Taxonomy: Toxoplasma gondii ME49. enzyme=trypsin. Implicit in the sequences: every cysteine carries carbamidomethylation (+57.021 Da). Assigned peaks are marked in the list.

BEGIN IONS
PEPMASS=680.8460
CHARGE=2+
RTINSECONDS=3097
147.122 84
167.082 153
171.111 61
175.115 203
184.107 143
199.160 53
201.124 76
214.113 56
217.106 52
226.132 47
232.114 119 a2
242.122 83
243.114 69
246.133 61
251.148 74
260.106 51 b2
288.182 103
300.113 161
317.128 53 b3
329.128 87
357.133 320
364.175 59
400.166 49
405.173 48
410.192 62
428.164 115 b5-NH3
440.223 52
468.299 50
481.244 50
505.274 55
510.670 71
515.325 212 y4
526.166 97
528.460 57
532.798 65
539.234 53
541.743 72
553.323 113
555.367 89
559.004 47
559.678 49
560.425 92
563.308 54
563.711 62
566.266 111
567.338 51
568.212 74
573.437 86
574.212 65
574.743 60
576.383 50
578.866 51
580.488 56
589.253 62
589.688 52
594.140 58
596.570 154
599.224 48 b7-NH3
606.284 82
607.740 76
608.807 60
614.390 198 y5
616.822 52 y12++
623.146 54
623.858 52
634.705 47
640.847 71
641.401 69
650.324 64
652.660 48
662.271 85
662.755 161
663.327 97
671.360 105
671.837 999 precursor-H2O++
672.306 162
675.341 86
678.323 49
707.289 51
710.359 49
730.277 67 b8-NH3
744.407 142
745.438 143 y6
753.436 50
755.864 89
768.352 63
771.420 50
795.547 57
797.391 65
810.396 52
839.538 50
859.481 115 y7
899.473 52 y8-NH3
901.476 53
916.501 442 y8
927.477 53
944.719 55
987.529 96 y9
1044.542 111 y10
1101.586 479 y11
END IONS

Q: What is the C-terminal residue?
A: The residue is arginine (R).

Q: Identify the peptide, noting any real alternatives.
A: QMGGAGNMVNLLR
Chance of being right: 99%

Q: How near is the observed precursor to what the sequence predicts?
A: The error is +1.7 ppm relative to the theoretical m/z of 680.8448.

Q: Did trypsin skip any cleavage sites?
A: Zero missed sites.

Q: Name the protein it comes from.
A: signal-recognition-particle GTPase (TGME49_313100, A0A125YIZ8), residues 538 to 550.